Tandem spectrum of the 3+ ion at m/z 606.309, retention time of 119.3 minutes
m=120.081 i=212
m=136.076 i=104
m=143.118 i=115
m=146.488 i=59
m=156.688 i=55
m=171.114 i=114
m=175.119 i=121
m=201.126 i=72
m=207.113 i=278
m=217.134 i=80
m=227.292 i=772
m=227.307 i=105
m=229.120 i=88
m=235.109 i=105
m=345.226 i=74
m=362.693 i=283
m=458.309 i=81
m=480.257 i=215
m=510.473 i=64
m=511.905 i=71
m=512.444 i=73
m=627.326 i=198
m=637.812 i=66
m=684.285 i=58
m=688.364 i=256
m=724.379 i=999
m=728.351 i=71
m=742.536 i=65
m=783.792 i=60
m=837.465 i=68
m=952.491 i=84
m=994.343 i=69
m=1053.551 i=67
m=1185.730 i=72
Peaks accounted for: 120.081 -> imm F, 175.119 -> y1, 201.126 -> VE-CO internal, 207.113 -> a2, 229.120 -> VE internal, 235.109 -> b2, 362.693 -> y6++, 480.257 -> y4, 627.326 -> y5, 724.379 -> y6, 837.465 -> y7, 952.491 -> y8
Peptide: SFVESTLTDLPFFASR 99%
Mods: none
Formula: C84H125N19O26
Bonds covered: 7 of 15
Measured neutral mass: 1815.905 Da
Stretches of unproven order: S1-F2, V3-T8, F13-S15

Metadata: The sample was prepared from Arabidopsis thaliana. Experimental condition: strain: Col-0; material: seedlings, 7-day-old; extract: streptavidin pull-down of biotinylated proteins, on-bead trypsin digest. Enzyme: trypsin. The mass spectrometer used was Orbitrap Exploris 480, with HCD as the fragmentation method.